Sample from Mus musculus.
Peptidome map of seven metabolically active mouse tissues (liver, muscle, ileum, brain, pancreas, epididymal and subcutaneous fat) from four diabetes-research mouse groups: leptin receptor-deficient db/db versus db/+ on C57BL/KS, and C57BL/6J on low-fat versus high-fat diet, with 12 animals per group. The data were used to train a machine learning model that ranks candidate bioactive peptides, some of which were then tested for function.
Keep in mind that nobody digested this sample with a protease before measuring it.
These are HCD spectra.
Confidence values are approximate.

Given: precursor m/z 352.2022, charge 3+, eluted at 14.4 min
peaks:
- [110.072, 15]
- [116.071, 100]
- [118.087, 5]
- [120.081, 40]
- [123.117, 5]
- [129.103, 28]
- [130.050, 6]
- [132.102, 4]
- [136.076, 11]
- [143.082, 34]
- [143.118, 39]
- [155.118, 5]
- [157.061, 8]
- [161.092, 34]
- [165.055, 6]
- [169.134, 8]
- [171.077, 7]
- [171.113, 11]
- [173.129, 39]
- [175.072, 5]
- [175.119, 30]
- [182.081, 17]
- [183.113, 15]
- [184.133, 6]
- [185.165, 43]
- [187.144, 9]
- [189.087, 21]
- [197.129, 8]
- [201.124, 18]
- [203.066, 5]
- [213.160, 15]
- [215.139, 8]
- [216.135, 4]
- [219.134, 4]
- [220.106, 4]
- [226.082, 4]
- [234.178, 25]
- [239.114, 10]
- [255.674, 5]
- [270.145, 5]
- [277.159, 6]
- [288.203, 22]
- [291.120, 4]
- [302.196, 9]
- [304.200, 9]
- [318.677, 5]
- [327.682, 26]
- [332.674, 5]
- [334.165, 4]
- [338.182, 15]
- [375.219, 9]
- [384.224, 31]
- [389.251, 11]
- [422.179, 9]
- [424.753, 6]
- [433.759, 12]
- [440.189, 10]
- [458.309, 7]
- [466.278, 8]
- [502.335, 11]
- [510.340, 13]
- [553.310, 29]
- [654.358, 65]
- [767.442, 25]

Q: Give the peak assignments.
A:
  654.358 y5
  161.092 a2
  384.224 y6++
  175.119 y1
  553.310 y4
  327.682 y5++
  767.442 y6
  189.087 b2
  338.182 y2
  433.759 y7++
  136.076 Y immonium
  375.219 y6-H2O++
  466.278 y3
  171.077 b2-H2O
  424.753 y7-H2O++
  277.159 y4++
  270.145 b3-H2O
  318.677 y5-H2O++

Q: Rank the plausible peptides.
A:
1) STVLTSKYR [very strong, 99%]

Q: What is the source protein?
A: Hemoglobin subunit alpha (Hba, P01942), residues 134 to 142 (other genes whose proteins hold it: 6).

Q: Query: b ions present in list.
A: b2.